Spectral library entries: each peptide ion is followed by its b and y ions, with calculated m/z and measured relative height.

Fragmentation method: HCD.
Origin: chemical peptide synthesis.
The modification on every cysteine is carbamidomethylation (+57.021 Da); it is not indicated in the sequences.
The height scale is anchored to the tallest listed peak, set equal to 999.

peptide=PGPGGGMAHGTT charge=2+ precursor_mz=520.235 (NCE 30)
120.066;190 = y1
155.081;300 = b2
221.113;60 = y2
252.134;30 = b3
309.156;80 = b4
366.177;50 = b5
381.671;150 = b9++
410.182;210 = b10++
415.194;120 = y4
443.198;999 = y10++
460.706;310 = b11++
471.709;260 = y11++
486.231;70 = y5
625.276;110 = b8
674.293;70 = y7
731.314;130 = y8
762.335;90 = b9
788.336;200 = y9
819.357;60 = b10
885.388;250 = y10
942.410;440 = y11

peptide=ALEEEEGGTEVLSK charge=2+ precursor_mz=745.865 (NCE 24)
147.113;110 = y1
185.128;759 = b2
234.145;500 = y2
314.171;380 = b3
347.229;480 = y3
443.214;290 = b4
446.297;180 = y4
524.761;20 = y10++
572.256;280 = b5
575.340;110 = y5
589.283;30 = y11++
653.804;330 = y12++
676.388;110 = y6
701.299;220 = b6
710.346;90 = y13++
733.409;280 = y7
758.320;70 = b7
790.430;999 = y8
815.342;30 = b8
916.389;40 = b9
919.473;639 = y9
1045.432;50 = b10
1048.516;500 = y10
1144.500;90 = b11
1177.558;480 = y11
1257.584;60 = b12
1306.601;300 = y12
1344.617;20 = b13

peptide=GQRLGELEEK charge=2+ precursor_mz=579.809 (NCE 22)
147.113;340 = y1
186.087;30 = b2
276.155;999 = y2
342.188;90 = b3
377.714;20 = b7++
405.198;60 = y3
442.235;50 = b8++
455.272;30 = b4
487.269;20 = y8++
506.757;100 = b9++
512.294;20 = b5
518.282;210 = y4
641.337;290 = b6
647.325;30 = y5
704.346;30 = y6
754.421;100 = b7
883.463;829 = b8
1012.506;360 = b9